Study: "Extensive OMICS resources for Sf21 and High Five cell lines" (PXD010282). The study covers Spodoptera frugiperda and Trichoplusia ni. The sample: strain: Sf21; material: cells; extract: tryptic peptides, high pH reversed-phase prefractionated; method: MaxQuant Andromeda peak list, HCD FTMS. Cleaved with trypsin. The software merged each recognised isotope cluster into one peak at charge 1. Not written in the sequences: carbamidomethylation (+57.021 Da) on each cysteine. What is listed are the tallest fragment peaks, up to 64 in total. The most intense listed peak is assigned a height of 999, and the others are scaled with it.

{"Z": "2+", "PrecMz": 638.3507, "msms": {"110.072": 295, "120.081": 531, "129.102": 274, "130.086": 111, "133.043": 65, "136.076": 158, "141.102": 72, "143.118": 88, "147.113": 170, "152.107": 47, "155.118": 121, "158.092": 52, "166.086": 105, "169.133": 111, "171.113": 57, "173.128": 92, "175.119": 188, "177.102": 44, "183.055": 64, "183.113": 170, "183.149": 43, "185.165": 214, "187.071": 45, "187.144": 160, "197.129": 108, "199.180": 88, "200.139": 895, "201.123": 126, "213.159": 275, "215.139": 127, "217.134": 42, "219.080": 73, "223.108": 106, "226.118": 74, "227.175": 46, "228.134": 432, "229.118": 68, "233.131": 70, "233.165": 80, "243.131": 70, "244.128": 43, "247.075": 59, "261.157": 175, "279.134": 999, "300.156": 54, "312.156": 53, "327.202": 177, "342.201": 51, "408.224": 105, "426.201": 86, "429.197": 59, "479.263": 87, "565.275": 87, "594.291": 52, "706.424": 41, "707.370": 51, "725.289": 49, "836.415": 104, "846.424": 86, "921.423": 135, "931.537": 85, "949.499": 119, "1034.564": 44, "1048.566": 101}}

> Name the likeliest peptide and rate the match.
NIVIELDAFNK [almost certain]

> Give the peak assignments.
F immonium	120.081
y1-H2O	129.102
y1-NH3	130.086
y1	147.113
a2	200.139
b2	228.134
y2-NH3	244.128
y2	261.157
internal LDA	300.156
b3	327.202
internal VIE	342.201
y3	408.224
internal ELDA	429.197
y4	479.263
y5	594.291
y6	707.370
y7	836.415
y8	949.499
y9	1048.566

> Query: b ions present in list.
b2 and b3.